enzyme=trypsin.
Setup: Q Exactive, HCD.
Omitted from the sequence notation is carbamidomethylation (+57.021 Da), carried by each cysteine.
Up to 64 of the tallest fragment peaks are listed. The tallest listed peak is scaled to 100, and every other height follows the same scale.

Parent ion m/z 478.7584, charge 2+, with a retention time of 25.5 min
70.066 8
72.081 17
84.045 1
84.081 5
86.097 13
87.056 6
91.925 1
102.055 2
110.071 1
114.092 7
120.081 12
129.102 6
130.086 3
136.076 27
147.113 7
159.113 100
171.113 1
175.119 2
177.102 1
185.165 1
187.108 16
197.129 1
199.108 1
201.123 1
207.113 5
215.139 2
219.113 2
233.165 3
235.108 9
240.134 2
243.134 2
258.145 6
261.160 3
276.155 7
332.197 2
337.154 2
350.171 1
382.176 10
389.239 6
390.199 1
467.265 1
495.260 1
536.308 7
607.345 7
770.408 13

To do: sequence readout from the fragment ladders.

The precursor appears at m/z 478.7584 with charge 2+; its neutral mass is 955.502 Da.

The y series goes from the C-terminus, and its starting value is water plus a proton (19.018):
y1 147.113: +128.095 = K
y2 276.155: +129.042 = E
y3 389.239: +113.084 = L/I
y4 536.308: +147.069 = F
y5 607.345: +71.037 = A
y6 770.408: +163.063 = Y
From the last y ion up to MH+: 186.10 = possibly S + V

b ions in order from the N-terminus, measured from a proton (1.007):
b2 187.108: +186.101 = possibly S + V
b3 350.171: +163.063 = Y

The steps fix <186.101>YAFLEK, where a mass stands for residues that they leave open. Read L as L or I.

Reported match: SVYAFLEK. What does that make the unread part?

SV accounts for the 186.101 gap (calc. 186.100).
The whole peptide comes to 955.501 Da, against 955.502 measured.

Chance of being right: 99%
Peak assignments:
| m/z | ion |
|---|---|
| 147.113 | y1 |
| 276.155 | y2 |
| 389.239 | y3 |
| 536.308 | y4 |
| 607.345 | y5 |
| 770.408 | y6 |
| 187.108 | b2 |
| 350.171 | b3 |
| 129.102 | y1-H2O |
| 130.086 | y1-NH3 |
| 258.145 | y2-H2O |
| 159.113 | a2 |
| 207.113 | internal-YA-CO |
| 215.139 | internal-LE-CO |
| 219.113 | internal-AF |
| 233.165 | internal-FL-CO |
| 235.108 | internal-YA |
| 243.134 | internal-LE |
| 261.160 | internal-FL |
| 332.197 | internal-AFL |
| 382.176 | internal-YAF |
| 390.199 | internal-FLE |
| 495.260 | internal-YAFL |
| 72.081 | Imm-V |
| 84.045 | Imm-E-H2O |
| 84.081 | Imm-K-NH3 |
| 86.097 | Imm-L/I |
| 102.055 | Imm-E |
| 120.081 | Imm-F |
| 136.076 | Imm-Y |